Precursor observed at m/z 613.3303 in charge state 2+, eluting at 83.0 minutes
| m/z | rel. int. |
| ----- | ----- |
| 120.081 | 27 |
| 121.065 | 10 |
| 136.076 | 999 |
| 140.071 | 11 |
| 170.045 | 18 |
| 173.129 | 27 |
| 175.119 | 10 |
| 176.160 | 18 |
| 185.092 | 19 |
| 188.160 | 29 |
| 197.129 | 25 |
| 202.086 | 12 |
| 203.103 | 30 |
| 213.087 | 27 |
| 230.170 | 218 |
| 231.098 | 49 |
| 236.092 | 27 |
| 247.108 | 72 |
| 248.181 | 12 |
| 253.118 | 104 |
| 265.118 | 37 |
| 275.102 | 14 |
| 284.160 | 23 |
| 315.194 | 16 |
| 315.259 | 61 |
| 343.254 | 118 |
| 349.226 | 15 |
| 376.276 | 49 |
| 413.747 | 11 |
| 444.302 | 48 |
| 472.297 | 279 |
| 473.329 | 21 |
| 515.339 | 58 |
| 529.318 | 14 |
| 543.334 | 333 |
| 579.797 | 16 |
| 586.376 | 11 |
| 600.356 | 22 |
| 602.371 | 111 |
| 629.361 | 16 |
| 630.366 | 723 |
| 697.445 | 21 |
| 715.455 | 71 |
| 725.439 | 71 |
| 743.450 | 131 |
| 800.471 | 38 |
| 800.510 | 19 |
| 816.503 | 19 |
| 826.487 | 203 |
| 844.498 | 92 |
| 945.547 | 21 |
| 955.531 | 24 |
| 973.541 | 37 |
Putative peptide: [TMT6plex]-LEASITEYA, probability 0.99
Modifications: a TMT 6/10/11-plex tag on the N-terminus | Calculated mass: 1224.6441 Da | Explained intensity: 85% | Protein: Thioredoxin (Txn, P10639) | Residues: 97-105 | Taxon: Mus musculus | Stretches of unproven order: Y8-A9
Fragment matches: y2 (253.12); b1 (343.25); b2 (472.30); b3 (543.33); b4 (630.37); b5 (743.45); b6 (844.50); b7 (973.54); b5-H2O (725.44); b6-H2O (826.49); b7-H2O (955.53); a1 (315.26); a2 (444.30); a3 (515.34); a4 (602.37); a5 (715.46); a6 (816.50); a7 (945.55); int TE-CO (203.10); int TE-H2O (213.09); int TE (231.10); imm(Y) (136.08); intact tag (230.17)

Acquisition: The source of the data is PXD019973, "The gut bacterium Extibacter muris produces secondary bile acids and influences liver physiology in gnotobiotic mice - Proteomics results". Sample organism: Mus musculus. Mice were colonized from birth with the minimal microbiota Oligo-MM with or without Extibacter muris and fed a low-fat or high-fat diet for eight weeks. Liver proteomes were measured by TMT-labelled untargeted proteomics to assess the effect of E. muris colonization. Experimental condition: material: liver. Digestion was done with trypsin. Analysis was carried out on Q Exactive HF.